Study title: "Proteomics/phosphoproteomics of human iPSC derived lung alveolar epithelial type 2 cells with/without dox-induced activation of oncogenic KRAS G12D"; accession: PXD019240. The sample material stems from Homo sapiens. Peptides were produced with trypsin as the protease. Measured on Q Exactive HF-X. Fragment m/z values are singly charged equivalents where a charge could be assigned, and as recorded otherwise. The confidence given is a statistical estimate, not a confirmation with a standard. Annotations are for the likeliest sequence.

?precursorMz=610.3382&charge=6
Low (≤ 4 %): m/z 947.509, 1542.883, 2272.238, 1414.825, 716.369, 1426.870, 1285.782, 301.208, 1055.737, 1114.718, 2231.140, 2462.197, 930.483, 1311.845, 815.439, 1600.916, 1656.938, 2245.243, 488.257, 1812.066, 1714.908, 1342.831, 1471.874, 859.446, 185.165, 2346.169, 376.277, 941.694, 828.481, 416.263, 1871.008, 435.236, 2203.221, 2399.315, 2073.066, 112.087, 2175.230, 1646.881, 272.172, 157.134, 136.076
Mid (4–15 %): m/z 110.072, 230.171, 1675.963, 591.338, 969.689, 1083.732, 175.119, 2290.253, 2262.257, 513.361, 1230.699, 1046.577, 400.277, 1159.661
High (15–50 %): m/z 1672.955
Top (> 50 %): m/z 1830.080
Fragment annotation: 110.072 (immonium H), 112.087 (immonium R-NH3), 136.076 (immonium Y), 175.119 (y1), 230.171 (tag ion), 272.172 (y2), 301.208 (b1), 400.277 (b2), 435.236 (y3), 513.361 (b3), 591.338 (y4), 859.446 (y7-NH3), 930.483 (y8-NH3), 941.694 (a5), 947.509 (y8), 969.689 (b5), 1046.577 (y9), 1055.737 (a6), 1083.732 (b6), 1159.661 (y10), 1230.699 (y11), 1311.845 (b8), 1426.870 (b9), 1714.908 (y15), 1871.008 (y16), 2073.066 (y18), 2175.230 (a16), 2203.221 (b16), 2231.140 (y20), 2262.257 (a17), 2272.238 (b17-H2O), 2290.253 (b17), 2346.169 (y21)
Plausible peptides: {"(tmt)-AVIVK(tmt)NIDDGTSDRPYSHALVAGIDRYPR": "99%"}
Molecular formula: C156[13C]8H264N44[15N]2O48 | Monoisotopic mass: 3655.9840 Da | Mass error: +0.4 ppm | Share of listed intensity explained: 42% | Backbone bonds with an ion: 20 of 28 | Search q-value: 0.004 | Species: Homo sapiens | Observed mass: 3655.986 Da | Order taken from the database: V4-K5, I7-D8, G10-T11, S12-D13, P15-Y16, A22-D25